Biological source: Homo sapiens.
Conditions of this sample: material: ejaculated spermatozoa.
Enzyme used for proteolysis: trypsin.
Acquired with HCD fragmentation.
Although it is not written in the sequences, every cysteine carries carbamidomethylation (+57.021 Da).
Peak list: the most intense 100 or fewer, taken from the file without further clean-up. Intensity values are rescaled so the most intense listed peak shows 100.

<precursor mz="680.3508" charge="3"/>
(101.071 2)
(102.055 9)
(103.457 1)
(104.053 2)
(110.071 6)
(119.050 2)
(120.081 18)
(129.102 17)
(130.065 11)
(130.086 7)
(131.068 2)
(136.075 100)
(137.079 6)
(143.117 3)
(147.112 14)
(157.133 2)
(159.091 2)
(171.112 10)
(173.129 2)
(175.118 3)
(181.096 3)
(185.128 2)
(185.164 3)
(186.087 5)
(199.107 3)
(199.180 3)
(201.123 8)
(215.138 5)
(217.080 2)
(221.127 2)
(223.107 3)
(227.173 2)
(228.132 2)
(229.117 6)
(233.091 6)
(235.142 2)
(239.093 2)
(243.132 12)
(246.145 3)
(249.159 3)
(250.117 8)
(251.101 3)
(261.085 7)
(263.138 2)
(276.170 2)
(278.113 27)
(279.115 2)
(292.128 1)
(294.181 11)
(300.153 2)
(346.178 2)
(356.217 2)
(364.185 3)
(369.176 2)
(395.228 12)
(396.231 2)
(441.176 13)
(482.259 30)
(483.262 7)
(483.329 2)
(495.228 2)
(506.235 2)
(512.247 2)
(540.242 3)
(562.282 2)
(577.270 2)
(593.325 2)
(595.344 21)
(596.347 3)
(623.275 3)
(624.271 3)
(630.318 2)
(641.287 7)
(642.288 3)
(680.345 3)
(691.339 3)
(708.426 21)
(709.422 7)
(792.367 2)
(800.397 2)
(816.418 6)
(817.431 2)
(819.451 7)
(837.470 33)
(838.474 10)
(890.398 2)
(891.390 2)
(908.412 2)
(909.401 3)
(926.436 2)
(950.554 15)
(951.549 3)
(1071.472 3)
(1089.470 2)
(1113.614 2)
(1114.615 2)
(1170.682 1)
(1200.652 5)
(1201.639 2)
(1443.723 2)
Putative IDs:
1) YNYVTPTSYLELISTFK, probability 0.99
Elemental formula: C97H143N19O29
Calculated mass: 2038.0299 Da
Error: +0.3 ppm
Cleavages seen: 14 of 16
From protein: Dynein axonemal heavy chain 7 (DNAH7, Q8WXX0)
Position in protein: 2555-2571
Protein's organism: Homo sapiens
Peak assignments: immonium E (102.055), immonium F (120.081), y1-H2O (129.102), y1-NH3 (130.086), immonium Y (136.075), immonium Y 13C (137.079), y1 (147.112), internal-TP-CO (171.112), internal-VT-CO (173.129), internal-TP-H2O (181.096), internal-TP (199.107), internal-LI-CO (199.180), internal-VT (201.123), internal-LE-CO (215.138), internal-SY-CO (223.107), internal-LI (227.173), internal-SY-H2O (233.091), internal-YV-CO (235.142), internal-LE (243.132), a2 (250.117), internal-SY (251.101), b2-NH3 (261.085), internal-YV (263.138), y2-H2O (276.170), b2 (278.113), b2 13C (279.115), y2 (294.181), internal-TPT (300.153), internal-YVT-H2O (346.178), internal-LEL (356.217), internal-YVT (364.185), y3 (395.228), y3 13C (396.231), b3 (441.176), y4 (482.259), y4 13C (483.262), a4 (512.247), b4 (540.242), internal-PTSYL (562.282), y5 (595.344), y5 13C (596.347), b5-H2O (623.275), b5 (641.287), b5 13C (642.288), p^3 (680.345), y6 (708.426), y7-H2O (819.451), y7 (837.470), y7 13C (838.474), b8-H2O (908.412), b8-NH3 (909.401), y8 (950.554), y8 13C (951.549), b9-H2O (1071.472), y9 (1113.614), y9 13C (1114.615), y10 (1200.652)